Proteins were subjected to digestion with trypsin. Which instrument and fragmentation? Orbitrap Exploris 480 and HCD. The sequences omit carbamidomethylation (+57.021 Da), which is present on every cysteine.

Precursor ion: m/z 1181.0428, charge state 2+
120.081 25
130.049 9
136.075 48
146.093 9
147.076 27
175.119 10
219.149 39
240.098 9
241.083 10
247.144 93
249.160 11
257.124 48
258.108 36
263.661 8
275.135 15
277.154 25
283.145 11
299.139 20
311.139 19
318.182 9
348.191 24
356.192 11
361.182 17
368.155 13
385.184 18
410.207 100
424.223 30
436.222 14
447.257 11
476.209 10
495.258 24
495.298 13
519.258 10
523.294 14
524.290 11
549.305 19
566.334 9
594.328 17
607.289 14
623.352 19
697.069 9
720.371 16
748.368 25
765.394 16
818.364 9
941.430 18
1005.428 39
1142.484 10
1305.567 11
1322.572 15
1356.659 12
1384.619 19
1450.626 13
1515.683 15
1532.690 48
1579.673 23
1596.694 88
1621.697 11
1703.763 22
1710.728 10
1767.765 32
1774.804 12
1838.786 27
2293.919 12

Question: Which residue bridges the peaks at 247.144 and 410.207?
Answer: They sit 163.063 apart, and that matches tyrosine (Y) (residue mass 163.063).

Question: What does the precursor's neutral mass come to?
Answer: 2360.071 Da; that is (m/z − 1.00728) times 2.

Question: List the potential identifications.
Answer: VFYLAGNPDIEHPETM[Oxidation]QQQQ
Chance of being right: 0.95
Runners-up: VFYLAGNPDIEHP[Oxidation]ETMQQQQ (0.05)

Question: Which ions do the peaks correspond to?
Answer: 410.207 = b3, 247.144 = b2, 1596.694 = y13, 136.075 = Imm-Y, 257.124 = y2-H2O, 1532.690 = y13-CH4SO, 1005.428 = y8, 219.149 = a2, 258.108 = y2-NH3, 1767.765 = y15, 424.223 = FYL internal, 1838.786 = y16, 147.076 = y1, 277.154 = YL internal, 748.368 = b7-NH3, 120.081 = Imm-F, 495.258 = FYLA internal, 348.191 = YLA internal, 1579.673 = y13-NH3, 1703.763 = y15-CH4SO, 311.139 = FY internal, 1384.619 = y11, 941.430 = y8-CH4SO, 385.184 = y3-H2O, 594.328 = b5, 765.394 = b7, 275.135 = y2, 523.294 = b4, 495.298 = a4, 1774.804 = y16-CH4SO, 1356.659 = b12, 249.160 = YL-CO internal, 283.145 = FY-CO internal, 356.192 = LAGN internal, 1710.728 = y14, 1142.484 = y9, 566.334 = a5, 130.049 = y1-NH3

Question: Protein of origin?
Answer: Glycinin G5 (GY5, P04347, Glycine max), residues 186 to 205; it is shared, with other genes numbering 1.